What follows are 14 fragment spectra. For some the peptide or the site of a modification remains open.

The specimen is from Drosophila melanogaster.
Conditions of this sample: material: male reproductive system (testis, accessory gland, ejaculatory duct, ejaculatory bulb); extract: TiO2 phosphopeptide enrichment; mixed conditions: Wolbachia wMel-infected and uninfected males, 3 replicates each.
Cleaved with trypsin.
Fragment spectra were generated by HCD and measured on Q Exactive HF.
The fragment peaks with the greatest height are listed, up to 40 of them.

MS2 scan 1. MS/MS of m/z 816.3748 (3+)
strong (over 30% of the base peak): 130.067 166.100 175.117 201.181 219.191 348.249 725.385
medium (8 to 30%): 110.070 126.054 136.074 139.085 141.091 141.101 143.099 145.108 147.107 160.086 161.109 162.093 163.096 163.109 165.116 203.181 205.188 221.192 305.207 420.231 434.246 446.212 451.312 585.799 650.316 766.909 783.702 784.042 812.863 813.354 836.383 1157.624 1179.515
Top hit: [iTRAQ8plex]-ETDADEVDGRYS[Phospho]PPPTSAR
Confidence: 0.55
Alternative assignments: other (0.45)
Assignments:
* 136.074 = imm. Y
* 175.117 = y1
* 585.799 = y11-H3PO4++
* 725.385 = y7
* 783.702 = p-H3PO4+++
* 784.042 = p-H3PO4+++ iso1
* 812.863 = b12-H3PO4++
* 836.383 = b5
* 1179.515 = b8

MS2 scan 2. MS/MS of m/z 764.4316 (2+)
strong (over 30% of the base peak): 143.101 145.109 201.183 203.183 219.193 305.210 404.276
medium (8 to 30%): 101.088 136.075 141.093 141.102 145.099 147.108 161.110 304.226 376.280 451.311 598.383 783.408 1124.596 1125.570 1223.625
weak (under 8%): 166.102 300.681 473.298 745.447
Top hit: [iTRAQ8plex]-VSYEFFK[iTRAQ8plex]
Confidence: 0.90
Mass error: -7.1 ppm
Intensity explained: 34%
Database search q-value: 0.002
From protein: ACP53C14B (Acp53C14b, Q6GUS0)
Order not fixed by the main ion series: S2-E4
Assignments:
* 136.075 = imm. Y
* 305.210 = tag ion
* 376.280 = a1
* 404.276 = b1
* 451.311 = y1
* 473.298 = b2-H2O
* 598.383 = y2
* 745.447 = y3
* 783.408 = b4
* 1124.596 = y6

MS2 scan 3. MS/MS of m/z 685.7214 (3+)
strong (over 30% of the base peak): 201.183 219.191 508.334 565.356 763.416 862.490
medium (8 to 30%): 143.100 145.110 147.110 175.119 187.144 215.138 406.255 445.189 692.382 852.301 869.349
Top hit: [iTRAQ8plex]-TTANAVTLDDALGGK[iTRAQ8plex]
Confidence: 0.90
Mass error: -2.2 ppm
Intensity explained: 61%
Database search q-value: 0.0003
From protein: Cytosol aminopeptidase (loopin-1, Q7K2S9)
Order not fixed by the main ion series: T2-N4, T7-L12, G14-K15
Assignments:
* 187.144 = TL-CO internal
* 215.138 = TL internal
* 406.255 = b1
* 445.189 = TLDD internal
* 508.334 = y2
* 565.356 = y3
* 692.382 = b4
* 763.416 = b5
* 862.490 = b6

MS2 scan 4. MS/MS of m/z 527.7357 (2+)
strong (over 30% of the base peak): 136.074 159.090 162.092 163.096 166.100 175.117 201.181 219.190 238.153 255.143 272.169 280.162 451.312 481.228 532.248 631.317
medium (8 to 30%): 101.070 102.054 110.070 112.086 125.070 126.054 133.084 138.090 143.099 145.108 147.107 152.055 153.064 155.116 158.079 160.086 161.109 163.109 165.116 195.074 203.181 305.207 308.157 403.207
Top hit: [Acetyl]-TS[Phospho]IVEMPR
Confidence: 0.70
Alternative assignments: [Acetyl]-T[Phospho]SIVEMPR (0.25)
Assignments (top candidate):
* 102.054 = imm. E
* 112.086 = imm. R-NH3
* 175.117 = y1
* 255.143 = y2-NH3
* 272.169 = y2
* 403.207 = y3
* 532.248 = y4
* 631.317 = y5

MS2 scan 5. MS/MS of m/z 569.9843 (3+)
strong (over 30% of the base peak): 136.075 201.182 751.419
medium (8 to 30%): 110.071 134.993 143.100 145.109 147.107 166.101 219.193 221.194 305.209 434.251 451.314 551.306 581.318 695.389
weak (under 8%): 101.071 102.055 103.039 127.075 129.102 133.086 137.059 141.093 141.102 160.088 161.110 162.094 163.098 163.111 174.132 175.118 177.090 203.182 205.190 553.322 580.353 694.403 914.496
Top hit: [iTRAQ8plex]-EFLGYVDEK[iTRAQ8plex]
Confidence: 0.99
Mass error: -1.7 ppm
Intensity explained: 47%
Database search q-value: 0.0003
From protein: long-chain-fatty-acid--CoA ligase (Fatp1, E1JHE4)
Order not fixed by the main ion series: none
Assignments:
* 102.055 = imm. E
* 136.075 = imm. Y
* 305.209 = tag ion
* 434.251 = b1
* 451.314 = y1
* 553.322 = a2
* 580.353 = y2
* 581.318 = b2
* 694.403 = b3
* 695.389 = y3
* 751.419 = b4
* 914.496 = b5

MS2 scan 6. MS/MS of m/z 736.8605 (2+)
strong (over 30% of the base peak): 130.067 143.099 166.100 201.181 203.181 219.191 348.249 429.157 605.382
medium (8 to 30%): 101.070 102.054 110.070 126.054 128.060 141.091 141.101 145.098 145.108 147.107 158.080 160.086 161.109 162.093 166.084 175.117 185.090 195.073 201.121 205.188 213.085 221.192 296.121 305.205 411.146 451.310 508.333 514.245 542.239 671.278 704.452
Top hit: [Acetyl]-S[Phospho]TTDIEVPGK[iTRAQ8plex]
Confidence: 0.50
Alternative assignments: [Acetyl]-STT[Phospho]DIEVPGK[iTRAQ8plex] (0.25); [Acetyl]-ST[Phospho]TDIEVPGK[iTRAQ8plex] (0.20)
Assignments (top candidate):
* 102.054 = imm. E
* 213.085 = b2-H3PO4
* 429.157 = b4-H3PO4
* 451.310 = y1
* 508.333 = y2
* 542.239 = b5-H3PO4
* 605.382 = y3
* 671.278 = b6-H3PO4
* 704.452 = y4

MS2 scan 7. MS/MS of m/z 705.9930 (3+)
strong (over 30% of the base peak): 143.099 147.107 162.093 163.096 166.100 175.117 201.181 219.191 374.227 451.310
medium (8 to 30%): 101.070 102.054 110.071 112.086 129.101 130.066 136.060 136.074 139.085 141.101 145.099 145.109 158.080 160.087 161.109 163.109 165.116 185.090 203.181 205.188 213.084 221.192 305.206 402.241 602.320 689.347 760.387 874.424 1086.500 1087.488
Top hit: [iTRAQ8plex]-S[Phospho]PC[Carbamidomethyl]TSLPDNASAELNR
Confidence: 0.85
Alternative assignments: other (0.15)
Mass error: -1.8 ppm
Intensity explained: 19%
Order not fixed by the main ion series: S1-L6, P7-D8, A12-E13, L14-N15
Assignments:
* 102.054 = imm. E
* 112.086 = imm. R-NH3
* 175.117 = y1
* 305.206 = tag ion
* 402.241 = y3
* 602.320 = y5
* 689.347 = y6
* 760.387 = y7
* 874.424 = y8
* 1086.500 = y10

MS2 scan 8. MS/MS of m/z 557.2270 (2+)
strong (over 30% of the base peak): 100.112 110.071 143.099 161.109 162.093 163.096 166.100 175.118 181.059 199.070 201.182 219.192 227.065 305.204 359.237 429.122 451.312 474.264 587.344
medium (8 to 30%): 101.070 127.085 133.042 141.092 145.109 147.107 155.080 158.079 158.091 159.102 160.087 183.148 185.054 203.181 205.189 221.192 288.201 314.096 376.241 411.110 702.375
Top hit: [Acetyl]-SDS[Phospho]DLDALR
Confidence: 0.55
Alternative assignments: [Acetyl]-S[Phospho]DSDLDALR (0.40)
From protein: GEO07442p1 (PDCD-5, Q9VUZ8)
Assignments (top candidate):
* 158.091 = y1-NH3
* 175.118 = y1
* 227.065 = b2-H2O
* 288.201 = y2
* 314.096 = b3-H3PO4
* 359.237 = y3
* 429.122 = b4-H3PO4
* 474.264 = y4
* 587.344 = y5
* 702.375 = y6

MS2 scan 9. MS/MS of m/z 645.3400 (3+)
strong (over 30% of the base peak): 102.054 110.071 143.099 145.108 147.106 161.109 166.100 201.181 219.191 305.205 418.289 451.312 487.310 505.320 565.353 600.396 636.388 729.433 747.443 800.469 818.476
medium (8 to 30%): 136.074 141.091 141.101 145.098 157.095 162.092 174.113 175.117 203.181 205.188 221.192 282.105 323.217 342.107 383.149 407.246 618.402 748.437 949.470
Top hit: [iTRAQ8plex]-LSLEAPS[Phospho]DTANK[iTRAQ8plex]
Confidence: 0.70
Alternative assignments: [iTRAQ8plex]-LSLEAPSDT[Phospho]ANK[iTRAQ8plex] (0.25)
From protein: Endoplasmic reticulum junction formation protein lunapark (Lnpk, Q7K2N0)
Assignments (top candidate):
* 102.054 = imm. E
* 305.205 = tag ion
* 418.289 = b1
* 451.312 = y1
* 487.310 = b2-H2O
* 505.320 = b2
* 565.353 = y2
* 600.396 = b3-H2O
* 618.402 = b3
* 636.388 = y3
* 729.433 = b4-H2O
* 747.443 = b4
* 800.469 = b5-H2O
* 818.476 = b5

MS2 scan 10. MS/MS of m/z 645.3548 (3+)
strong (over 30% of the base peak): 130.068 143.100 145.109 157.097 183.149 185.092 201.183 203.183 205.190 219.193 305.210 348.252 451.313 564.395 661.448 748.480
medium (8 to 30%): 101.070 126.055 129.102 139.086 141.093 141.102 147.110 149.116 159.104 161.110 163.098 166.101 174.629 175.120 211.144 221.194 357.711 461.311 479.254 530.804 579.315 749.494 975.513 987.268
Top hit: [iTRAQ8plex]-RPSS[Phospho]SSSISPIK[iTRAQ8plex]
Confidence: 0.50
Alternative assignments: [iTRAQ8plex]-RPS[Phospho]SSSSISPIK[iTRAQ8plex] (0.25); [iTRAQ8plex]-RPSSS[Phospho]SSISPIK[iTRAQ8plex] (0.05); [iTRAQ8plex]-RPSSSSS[Phospho]ISPIK[iTRAQ8plex] (0.05)
From protein: Poly(A) RNA polymerase gld-2 homolog A (Gld2, Q9VD44)
Assignments (top candidate):
* 305.210 = tag ion
* 357.711 = b4-H3PO4++
* 451.313 = y1
* 461.311 = b1
* 564.395 = y2
* 661.448 = y3
* 748.480 = y4
* 975.513 = b7-H3PO4

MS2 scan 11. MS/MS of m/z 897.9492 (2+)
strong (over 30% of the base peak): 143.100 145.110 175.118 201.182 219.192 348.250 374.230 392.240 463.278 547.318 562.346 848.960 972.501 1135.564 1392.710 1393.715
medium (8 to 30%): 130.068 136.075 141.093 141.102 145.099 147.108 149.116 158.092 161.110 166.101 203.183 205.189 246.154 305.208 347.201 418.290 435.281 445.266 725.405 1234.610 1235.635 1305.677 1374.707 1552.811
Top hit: [iTRAQ8plex]-SAVYGGS[Phospho]IESLTAR
Confidence: 0.95
Mass error: -1.6 ppm
Intensity explained: 45%
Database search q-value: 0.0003
From protein: Bazooka, isoform B (baz, Q0KHR3)
Order not fixed by the main ion series: G5-E9, S10-L11
Assignments:
* 136.075 = imm. Y
* 158.092 = y1-NH3
* 175.118 = y1
* 246.154 = y2
* 305.208 = tag ion
* 347.201 = y3
* 392.240 = b1
* 435.281 = a2
* 445.266 = b2-H2O
* 463.278 = b2
* 547.318 = y5
* 562.346 = b3
* 725.405 = b4
* 848.960 = p-H3PO4++
* 972.501 = y10-H3PO4
* 1135.564 = y11-H3PO4
* 1305.677 = y13-H3PO4

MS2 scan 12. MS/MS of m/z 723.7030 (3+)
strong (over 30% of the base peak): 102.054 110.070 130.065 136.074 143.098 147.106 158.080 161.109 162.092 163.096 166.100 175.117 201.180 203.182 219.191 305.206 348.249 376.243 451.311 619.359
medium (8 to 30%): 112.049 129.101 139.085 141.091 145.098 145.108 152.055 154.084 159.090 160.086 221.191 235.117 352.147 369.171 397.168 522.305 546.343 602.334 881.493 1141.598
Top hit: [iTRAQ8plex]-TS[Phospho]TNSVTGGVYVPPHLR
Confidence: 0.40
Alternative assignments: [iTRAQ8plex]-TSTNS[Phospho]VTGGVYVPPHLR (0.15); [iTRAQ8plex]-TST[Phospho]NSVTGGVYVPPHLR (0.15); [iTRAQ8plex]-T[Phospho]STNSVTGGVYVPPHLR (0.15); other (0.15)
Assignments (top candidate):
* 110.070 = imm. H
* 136.074 = imm. Y
* 175.117 = y1
* 522.305 = y4
* 602.334 = y5-NH3
* 619.359 = y5
* 881.493 = y7

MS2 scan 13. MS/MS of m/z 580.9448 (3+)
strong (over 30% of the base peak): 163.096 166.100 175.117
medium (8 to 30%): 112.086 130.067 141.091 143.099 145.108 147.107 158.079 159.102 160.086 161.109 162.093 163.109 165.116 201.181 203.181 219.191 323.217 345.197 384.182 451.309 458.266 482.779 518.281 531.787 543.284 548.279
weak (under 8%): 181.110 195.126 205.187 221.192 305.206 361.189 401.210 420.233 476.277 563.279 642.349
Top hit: [iTRAQ8plex]-SGS[Phospho]PDRDVAAPER
Confidence: 0.70
Alternative assignments: [iTRAQ8plex]-S[Phospho]GSPDRDVAAPER (0.20)
Assignments (top candidate):
* 112.086 = imm. R-NH3
* 175.117 = y1
* 384.182 = y3-NH3
* 401.210 = y3
* 518.281 = b3-H3PO4
* 543.284 = y5
* 548.279 = p-H3PO4+++
* 563.279 = y10++
* 642.349 = y6

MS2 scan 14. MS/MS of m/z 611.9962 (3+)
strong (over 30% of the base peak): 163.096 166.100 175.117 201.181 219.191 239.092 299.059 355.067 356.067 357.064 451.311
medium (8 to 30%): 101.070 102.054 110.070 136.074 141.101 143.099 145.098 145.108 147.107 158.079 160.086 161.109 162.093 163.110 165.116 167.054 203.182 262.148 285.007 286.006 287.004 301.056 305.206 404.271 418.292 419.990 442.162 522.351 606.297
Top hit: [iTRAQ8plex]-RANALQNELEESR
Confidence: 0.60
Alternative assignments: other (0.40)
Assignments:
* 101.070 = imm. Q
* 102.054 = imm. E
* 175.117 = y1
* 262.148 = y2